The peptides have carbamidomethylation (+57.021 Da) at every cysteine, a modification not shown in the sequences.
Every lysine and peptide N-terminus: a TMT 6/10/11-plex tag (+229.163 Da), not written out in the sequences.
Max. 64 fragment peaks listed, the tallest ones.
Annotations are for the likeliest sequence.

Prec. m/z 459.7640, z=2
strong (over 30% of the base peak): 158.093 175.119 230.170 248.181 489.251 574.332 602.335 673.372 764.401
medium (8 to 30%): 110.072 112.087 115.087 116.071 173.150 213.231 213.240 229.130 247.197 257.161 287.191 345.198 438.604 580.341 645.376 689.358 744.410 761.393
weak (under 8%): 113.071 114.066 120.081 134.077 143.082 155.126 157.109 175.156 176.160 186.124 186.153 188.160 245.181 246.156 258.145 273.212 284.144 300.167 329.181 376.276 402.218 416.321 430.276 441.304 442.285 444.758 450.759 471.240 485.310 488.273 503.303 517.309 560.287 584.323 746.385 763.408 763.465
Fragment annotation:
- 175.12: y1 +R
- 246.16: y2 +A
- 430.28: y4 +LA
- 517.31: y5 +S
- 574.33: y6 +G
- 345.20: b1 +D
- 402.22: b2 +G
- 489.25: b3 +S
- 602.34: b4 +L
- 673.37: b5 +A
- 744.41: b6 +A
- 157.11: y1-H2O
- 158.09: y1-NH3
- 229.13: y2-NH3
- 300.17: y3-NH3
- 471.24: b3-H2O
- 584.32: b4-H2O
- 645.38: a5
- 450.76: prec-H2O++
- 115.09: int(AA-CO)
- 143.08: int(AA)
- 258.15: int(GSL)
- 329.18: int(GSLA)
- 112.09: R-NH3 immonium
- 230.17: whole tag
Top candidate: DGSLAAR
Assignment confidence: 0.99
Also possible: none in contention
Modified residues: only the fixed ones; Formula: C35[13C]4H68N11[15N]O13; Monoisotopic mass: 917.5133 Da; Share of listed intensity explained: 56%; Bonds covered: 6 of 6; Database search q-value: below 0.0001; Protein: Large ribosomal subunit protein bL17 (rplQ, Q31L31); Protein positions: 57-63

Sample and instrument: The sample comes from Synechococcus elongatus PCC 7942 = FACHB-805. The sample: strain: PCC 7942; method: TMT labelling, nanoLC-MS/MS Q Exactive HF-X, HCD DDA; mixed conditions: uninduced, 2 h induced, 4 h induced degron system (3 replicates each). Digestion was done with trypsin.